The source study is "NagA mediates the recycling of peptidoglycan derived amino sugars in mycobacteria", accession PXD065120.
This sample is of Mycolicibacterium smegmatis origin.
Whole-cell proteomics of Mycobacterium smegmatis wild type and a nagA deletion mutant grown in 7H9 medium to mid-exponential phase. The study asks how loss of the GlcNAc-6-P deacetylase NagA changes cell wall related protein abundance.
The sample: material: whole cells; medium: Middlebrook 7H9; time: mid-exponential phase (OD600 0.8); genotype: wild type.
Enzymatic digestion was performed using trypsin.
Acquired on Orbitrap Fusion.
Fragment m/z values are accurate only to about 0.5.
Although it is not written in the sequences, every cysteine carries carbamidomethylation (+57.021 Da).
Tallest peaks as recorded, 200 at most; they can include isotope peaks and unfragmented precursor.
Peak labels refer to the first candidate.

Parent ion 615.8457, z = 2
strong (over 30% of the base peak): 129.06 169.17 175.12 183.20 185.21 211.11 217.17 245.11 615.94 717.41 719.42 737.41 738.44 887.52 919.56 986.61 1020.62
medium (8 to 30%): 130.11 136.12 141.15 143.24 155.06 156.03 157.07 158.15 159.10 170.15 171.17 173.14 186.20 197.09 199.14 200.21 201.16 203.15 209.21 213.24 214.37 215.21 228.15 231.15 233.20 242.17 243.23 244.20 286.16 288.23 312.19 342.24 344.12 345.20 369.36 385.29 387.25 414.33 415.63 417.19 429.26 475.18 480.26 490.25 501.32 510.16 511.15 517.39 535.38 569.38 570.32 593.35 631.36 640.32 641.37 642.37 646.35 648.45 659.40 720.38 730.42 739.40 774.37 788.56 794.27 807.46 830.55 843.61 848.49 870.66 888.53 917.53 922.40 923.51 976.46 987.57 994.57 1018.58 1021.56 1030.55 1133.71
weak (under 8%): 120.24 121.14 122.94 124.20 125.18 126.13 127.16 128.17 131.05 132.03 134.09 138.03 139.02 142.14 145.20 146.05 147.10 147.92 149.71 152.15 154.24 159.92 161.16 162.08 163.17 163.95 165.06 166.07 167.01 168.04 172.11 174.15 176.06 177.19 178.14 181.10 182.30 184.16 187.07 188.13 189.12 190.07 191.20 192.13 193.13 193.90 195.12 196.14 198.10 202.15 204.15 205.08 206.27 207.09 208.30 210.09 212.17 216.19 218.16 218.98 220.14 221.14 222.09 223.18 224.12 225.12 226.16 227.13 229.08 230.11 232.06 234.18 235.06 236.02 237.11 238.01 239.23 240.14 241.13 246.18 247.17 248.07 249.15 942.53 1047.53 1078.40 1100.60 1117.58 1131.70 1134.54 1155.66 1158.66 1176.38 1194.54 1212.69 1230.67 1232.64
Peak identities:
y1	175.12
y7	719.42
y8	848.49
b6-H2O	641.37
b2	173.14
y2	288.23
y1-H2O	157.07
b9 or y8-H2O	830.55
y7 13C	720.38
b6	659.40
b3	286.16
b2-H2O	155.06
F immonium	120.24
a2	145.20
Top hit: TALPEFGGGLLR
Posterior probability: 0.90
Competing matches: PITAEAFGVVAR, probability 0.05
More than one peptide fits the precursor and some of the fragments.
Monoisotopic mass: 1229.6768 Da
Mass error: +0.0 ppm
Explained intensity: 11%
Measured neutral mass: 1229.677 Da
Order not shown by the fragments: T1-A2, G7-L10